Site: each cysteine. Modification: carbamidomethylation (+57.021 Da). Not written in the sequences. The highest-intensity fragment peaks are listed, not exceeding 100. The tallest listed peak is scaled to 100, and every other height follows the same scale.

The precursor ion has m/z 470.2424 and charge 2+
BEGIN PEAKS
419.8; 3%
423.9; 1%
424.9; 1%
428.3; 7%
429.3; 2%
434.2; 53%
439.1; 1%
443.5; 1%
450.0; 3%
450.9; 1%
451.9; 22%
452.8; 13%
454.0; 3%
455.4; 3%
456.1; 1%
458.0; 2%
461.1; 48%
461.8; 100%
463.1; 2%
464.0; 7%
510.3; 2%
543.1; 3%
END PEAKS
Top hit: unassigned

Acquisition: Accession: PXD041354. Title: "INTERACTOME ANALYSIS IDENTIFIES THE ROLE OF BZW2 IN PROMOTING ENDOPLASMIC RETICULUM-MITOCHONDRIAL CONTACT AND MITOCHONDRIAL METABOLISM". Source species: Homo sapiens. The protein sample was treated with trypsin for digestion. Measured on Orbitrap Fusion (CID). The fragment scans are low resolution (about ±0.5 m/z).